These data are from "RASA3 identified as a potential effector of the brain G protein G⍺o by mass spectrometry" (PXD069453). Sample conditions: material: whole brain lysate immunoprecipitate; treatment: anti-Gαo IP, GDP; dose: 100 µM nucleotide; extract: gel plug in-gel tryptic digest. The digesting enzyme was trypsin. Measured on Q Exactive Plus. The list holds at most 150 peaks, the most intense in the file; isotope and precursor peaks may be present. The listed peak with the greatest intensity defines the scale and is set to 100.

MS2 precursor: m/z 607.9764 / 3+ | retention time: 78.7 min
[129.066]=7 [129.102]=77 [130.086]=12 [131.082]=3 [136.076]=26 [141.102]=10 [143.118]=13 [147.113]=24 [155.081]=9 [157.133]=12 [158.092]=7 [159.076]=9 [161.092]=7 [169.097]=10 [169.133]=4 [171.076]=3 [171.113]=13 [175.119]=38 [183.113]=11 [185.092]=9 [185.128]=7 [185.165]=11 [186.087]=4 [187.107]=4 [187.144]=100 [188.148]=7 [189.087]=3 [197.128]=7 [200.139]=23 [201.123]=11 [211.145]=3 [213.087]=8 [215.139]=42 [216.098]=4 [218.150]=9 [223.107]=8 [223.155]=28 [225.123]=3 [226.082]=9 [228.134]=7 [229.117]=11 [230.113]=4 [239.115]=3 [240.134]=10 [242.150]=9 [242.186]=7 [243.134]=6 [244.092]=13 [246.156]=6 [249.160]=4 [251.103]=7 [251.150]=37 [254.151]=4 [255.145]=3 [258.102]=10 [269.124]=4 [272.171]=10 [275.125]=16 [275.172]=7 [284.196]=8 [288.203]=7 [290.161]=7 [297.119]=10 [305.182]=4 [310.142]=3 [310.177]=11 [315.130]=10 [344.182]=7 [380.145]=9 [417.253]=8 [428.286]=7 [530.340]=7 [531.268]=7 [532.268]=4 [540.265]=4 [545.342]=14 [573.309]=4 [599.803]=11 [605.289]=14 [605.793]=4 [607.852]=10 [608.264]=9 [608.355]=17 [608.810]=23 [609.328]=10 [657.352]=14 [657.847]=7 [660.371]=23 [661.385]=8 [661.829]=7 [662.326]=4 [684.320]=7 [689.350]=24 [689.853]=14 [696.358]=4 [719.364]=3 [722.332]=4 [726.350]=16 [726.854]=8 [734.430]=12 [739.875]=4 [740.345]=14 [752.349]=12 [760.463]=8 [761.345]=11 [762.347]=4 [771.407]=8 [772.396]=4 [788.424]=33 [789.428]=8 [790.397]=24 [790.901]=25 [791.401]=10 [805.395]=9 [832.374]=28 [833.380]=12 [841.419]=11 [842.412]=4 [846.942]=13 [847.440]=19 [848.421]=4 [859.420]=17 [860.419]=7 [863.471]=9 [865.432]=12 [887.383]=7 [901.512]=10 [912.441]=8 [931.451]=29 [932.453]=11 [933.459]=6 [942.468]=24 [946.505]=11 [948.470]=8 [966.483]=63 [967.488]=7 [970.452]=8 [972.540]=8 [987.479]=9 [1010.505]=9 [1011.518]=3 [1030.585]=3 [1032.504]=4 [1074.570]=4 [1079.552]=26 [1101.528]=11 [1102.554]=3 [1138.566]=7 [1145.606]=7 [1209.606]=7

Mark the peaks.
y1 147.113, y3 417.253, y4 530.340, y6 734.430, y7 863.471, y8 1010.505, y9 1138.566, y10 1209.606, y12(2+) 689.350, y13(2+) 739.875, b2 215.139, b3 344.182, y1-18 129.102, y1-17 130.086, y8-64 946.505, y9-64 1074.570, y10-64 1145.606, y12-64(2+) 657.352, b2-18 197.128, a2 187.144, int PAA 240.134, a2 isotope 188.148, y12(2+) isotope 689.853

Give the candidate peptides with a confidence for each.
TLETPAAQM[Oxidation]EGFLNRK (0.99)

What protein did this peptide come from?
Spectrin beta chain, non-erythrocytic 1 (Sptbn1, Q62261), residues 2191 to 2206.

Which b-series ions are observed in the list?
b2 and b3.